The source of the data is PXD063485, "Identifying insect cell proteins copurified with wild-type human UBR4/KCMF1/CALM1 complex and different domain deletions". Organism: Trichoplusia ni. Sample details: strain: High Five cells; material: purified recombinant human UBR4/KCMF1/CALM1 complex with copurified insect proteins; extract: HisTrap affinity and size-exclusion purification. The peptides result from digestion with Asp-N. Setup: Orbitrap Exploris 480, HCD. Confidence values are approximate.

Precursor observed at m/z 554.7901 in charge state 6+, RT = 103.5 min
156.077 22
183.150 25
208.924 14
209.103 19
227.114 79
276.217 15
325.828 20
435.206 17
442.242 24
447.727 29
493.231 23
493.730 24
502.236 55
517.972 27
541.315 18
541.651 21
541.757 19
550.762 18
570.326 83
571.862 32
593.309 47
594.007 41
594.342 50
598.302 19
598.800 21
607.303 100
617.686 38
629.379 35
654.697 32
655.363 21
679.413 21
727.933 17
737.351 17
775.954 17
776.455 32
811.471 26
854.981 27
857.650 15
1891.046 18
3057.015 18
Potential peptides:
1) DRGIKGDC[Carbamidomethyl]TPLMEAASAGHVDIVRLLIAHHA, 0.90
Chemical formula: C142H235N45O43S2 | Calculated mass: 3322.7027 Da | Precursor error: -1.7 ppm | Share of listed intensity explained: 73% | Cleavages seen: 14 of 30 | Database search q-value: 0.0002 | From protein: Ankyrin repeat domain-containing protein 17 isoform X1 (LOC113496677, A0A7E5VUF2) | Position in protein: 257-287 | Measured neutral mass: 3322.697 Da | Order taken from the database: D1-I4, G6-T9, M12-E13, G18-V20, I22-I27, A28-H29, H30-A31
Explained peaks: b3-H2O^2 = 156.077, y2-H2O = 209.103, y2 = 227.114, y4 = 435.206, b4 = 442.242, b9-H2O^2 = 493.231, b9-NH3^2 = 493.730, b9^2 = 502.236, y15^3 = 541.315, y15^3 isotope = 541.651, b10-H2O^2 = 541.757, b10^2 = 550.762, b5 = 570.326, y10^2 = 571.862, y17^3 = 594.007, y17^3 isotope = 594.342, b11-H2O^2 = 598.302, b11-NH3^2 = 598.800, b11^2 = 607.303, y18^3 = 617.686, y11^2 = 629.379, b13^2 = 737.351, y14^2 = 775.954, y14^2 isotope = 776.455, y15^2 = 811.471, y16^2 = 854.981